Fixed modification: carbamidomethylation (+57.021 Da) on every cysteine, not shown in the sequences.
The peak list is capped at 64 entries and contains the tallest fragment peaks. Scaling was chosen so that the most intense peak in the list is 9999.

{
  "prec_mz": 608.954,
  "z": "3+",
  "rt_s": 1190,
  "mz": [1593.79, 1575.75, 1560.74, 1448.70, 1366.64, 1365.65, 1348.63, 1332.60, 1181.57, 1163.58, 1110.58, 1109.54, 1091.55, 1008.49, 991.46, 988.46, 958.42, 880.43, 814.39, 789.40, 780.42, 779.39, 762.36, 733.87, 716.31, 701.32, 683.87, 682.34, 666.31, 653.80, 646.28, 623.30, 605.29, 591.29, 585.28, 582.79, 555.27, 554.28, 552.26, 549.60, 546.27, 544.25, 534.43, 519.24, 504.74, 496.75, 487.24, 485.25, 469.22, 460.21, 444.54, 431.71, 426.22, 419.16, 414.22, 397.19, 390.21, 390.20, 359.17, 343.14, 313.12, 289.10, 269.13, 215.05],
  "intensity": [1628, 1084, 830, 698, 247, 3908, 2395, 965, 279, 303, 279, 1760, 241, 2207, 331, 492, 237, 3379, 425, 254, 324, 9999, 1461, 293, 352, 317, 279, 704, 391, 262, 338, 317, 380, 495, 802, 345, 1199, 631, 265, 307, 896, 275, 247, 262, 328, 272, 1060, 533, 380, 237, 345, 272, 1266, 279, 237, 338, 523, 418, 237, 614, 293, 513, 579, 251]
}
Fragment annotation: 269.13 [y4-NH3++], 289.10 [int(CQ)], 359.17 [int(WAT)], 390.20 [y6++], 426.22 [y3], 431.71 [y7-H2O++], 485.25 [int(QVWA)], 504.74 [y8++], 546.27 [y9-H2O++], 554.28 [y4], 555.27 [y9++], 682.34 [y5], 716.31 [b6], 762.36 [y6-NH3], 779.39 [y6], 880.43 [y7], 991.46 [y8-NH3], 1008.49 [y8], 1091.55 [y9-H2O], 1109.54 [y9], 1163.58 [y10-NH3], 1348.63 [y11-H2O], 1366.64 [y11], 1448.70 [y12-NH3], 1575.75 [y13-H2O], 1593.79 [y13]
Match: ACQVWATQTPQQHNR
Posterior probability: 0.99
PTMs: only the fixed ones
Molecular formula: C76H117N27O24S
Monoisotopic mass: 1823.8485 Da
Bonds covered: 9 of 14
Measured neutral mass: 1823.840 Da

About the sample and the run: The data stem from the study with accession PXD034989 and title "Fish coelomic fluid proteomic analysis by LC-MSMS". The sample was digested using trypsin. These spectra were measured on timsTOF Pro.